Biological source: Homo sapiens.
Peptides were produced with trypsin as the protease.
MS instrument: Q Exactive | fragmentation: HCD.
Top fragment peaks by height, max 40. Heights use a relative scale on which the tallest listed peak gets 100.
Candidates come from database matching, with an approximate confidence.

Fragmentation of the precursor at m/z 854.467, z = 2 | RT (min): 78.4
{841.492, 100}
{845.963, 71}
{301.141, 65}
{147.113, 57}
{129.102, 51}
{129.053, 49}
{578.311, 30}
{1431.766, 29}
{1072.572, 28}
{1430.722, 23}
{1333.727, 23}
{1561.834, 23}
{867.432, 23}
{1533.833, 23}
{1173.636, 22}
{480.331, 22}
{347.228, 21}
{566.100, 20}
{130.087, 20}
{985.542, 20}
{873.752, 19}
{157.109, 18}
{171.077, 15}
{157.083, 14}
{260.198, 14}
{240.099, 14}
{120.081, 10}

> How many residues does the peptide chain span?
Residues: 16.

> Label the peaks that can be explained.
147.113 [y1]; 260.198 [y2]; 347.228 [y3]; 867.432 [y9]; 480.331 [b4]; 841.492 [b7]; 985.542 [b9]; 1072.572 [b10]; 1173.636 [b11]; 1561.834 [b15]; 129.102 [y1-H2O]; 130.087 [y1-NH3]; 1533.833 [y15-H2O]; 578.311 [b11-H2O++]; 1430.722 [b14-H2O]; 845.963 [precursor-NH3++]; 120.081 [imm(F)]

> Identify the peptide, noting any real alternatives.
RPLIVFDGSSTSTSIK
Posterior probability: 99%

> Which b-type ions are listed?
b4, b7, b9, b10, b11 and b15.